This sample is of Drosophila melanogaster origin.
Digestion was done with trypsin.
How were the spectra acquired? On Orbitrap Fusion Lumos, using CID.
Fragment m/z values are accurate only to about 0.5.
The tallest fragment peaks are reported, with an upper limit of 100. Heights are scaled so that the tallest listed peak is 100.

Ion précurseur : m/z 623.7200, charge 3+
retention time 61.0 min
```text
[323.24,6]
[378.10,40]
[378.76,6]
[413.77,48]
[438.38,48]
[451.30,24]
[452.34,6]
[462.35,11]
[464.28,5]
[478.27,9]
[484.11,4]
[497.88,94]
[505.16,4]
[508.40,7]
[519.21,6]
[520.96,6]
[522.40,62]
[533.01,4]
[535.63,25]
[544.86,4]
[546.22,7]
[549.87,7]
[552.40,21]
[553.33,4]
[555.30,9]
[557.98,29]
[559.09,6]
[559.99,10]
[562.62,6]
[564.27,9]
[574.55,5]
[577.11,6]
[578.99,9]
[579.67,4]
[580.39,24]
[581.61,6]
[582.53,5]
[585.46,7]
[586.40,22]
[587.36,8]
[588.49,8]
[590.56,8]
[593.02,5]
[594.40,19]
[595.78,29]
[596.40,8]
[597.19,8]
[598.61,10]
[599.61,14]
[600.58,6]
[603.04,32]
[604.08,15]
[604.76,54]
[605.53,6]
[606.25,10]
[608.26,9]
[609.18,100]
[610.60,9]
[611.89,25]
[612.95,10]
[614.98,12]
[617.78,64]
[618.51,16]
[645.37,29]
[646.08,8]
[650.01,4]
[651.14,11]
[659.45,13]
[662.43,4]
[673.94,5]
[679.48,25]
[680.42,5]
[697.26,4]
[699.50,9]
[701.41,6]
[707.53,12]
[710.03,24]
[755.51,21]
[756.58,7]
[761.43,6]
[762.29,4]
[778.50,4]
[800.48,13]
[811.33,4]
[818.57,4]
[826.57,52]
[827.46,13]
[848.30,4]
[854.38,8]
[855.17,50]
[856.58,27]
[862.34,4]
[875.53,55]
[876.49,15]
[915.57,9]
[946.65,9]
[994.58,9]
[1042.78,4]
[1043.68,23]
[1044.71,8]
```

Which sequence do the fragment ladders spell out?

Precursor m/z = 623.7200, charge = 3+, neutral mass = 1868.138 Da.

The y ions, taken from the C-terminus, build up from water plus a proton (19.018):
y1 451.30: +432.28 = K(+304.21)
y2 580.39: +129.09 = E
y3 679.48: +99.09 = V
y4 778.50: +99.02 = V
y5 875.53: +97.03 = P
y6 946.65: +71.12 = A
y7 1043.68: +97.03 = P
From the last y ion to the whole peptide (MH+): 825.47 = a stretch that the mass alone does not identify

For the b series, read from the N-terminus and start from a proton (1.007):
b ion 618.51: +617.50 = a stretch that the mass alone does not identify
b ion 755.51: +137.00 = H
b ion 826.57: +71.06 = A
b ion 994.58: +168.01 = a mass that would fit A + P

Combined: {617.50}HAPAPVVEK[TMTpro]. These steps give only the mass of each gap.

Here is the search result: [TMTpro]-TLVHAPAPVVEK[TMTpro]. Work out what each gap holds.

- [TMTpro]-TLV: calculated 617.407, observed 617.50
Its calculated mass is 1868.138 Da, and the precursor gives 1868.138.

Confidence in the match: 0.99
Ion assignments:
497.88,b7 2+
617.78,precursor-H2O 3+
522.40,y7 2+
875.53,y5
826.57,b5
413.77,b5 2+
438.38,y5 2+
557.98,y8 2+
645.37,b10 2+
679.48,y3
451.30,y1
580.39,y2
710.03,b11 2+
1043.68,y7
755.51,b4
618.51,b3
876.49,y5 M+1
827.46,b5 M+1
462.35,b6 2+
994.58,b7
946.65,y6
1044.71,y7 M+1
756.58,b4 M+1
452.34,y1 M+1
680.42,y3 M+1
778.50,y4
662.43,y3-NH3